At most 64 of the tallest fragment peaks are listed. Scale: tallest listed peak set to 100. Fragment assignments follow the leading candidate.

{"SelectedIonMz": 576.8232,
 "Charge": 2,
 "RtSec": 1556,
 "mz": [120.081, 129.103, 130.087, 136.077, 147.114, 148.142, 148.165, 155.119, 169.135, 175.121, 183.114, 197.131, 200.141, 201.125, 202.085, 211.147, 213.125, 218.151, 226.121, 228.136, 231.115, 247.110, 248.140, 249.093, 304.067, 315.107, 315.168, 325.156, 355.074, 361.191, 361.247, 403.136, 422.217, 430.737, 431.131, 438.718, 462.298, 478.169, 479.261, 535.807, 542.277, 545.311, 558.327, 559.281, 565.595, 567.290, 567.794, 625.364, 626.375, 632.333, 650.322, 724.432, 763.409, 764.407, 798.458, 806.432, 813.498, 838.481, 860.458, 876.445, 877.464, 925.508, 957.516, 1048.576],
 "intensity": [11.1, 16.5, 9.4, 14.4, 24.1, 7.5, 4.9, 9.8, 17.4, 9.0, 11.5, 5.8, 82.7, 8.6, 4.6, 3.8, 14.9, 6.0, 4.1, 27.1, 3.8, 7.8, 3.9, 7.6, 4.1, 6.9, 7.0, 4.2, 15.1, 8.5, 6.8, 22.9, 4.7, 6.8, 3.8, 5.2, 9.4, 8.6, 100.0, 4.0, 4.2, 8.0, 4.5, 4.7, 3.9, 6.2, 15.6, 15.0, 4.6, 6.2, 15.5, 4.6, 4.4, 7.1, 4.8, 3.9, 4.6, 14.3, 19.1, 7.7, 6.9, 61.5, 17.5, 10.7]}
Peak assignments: 200.141 = a2 | 925.508 = y8 | 228.136 = b2 | 147.114 = y1 | 129.103 = y1-H2O | 625.364 = y5 | 136.077 = immonium Y | 838.481 = y7 | 130.087 = y1-NH3 | 462.298 = y4 | 315.168 = b3 | 361.247 = y3 | 724.432 = y6
Peptide candidates: {"NLSNVYTTLK": "99%"}
Elemental formula: C51H85N13O17; Calculated monoisotopic mass: 1151.6186 Da; Precursor mass error: +11.4 ppm; Cleavages seen: 7 of 9; Measured neutral mass: 1151.632 Da; Order taken from the database: N1-L2, T8-L9

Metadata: Enzyme: trypsin. Run on Orbitrap Fusion, fragmented with HCD.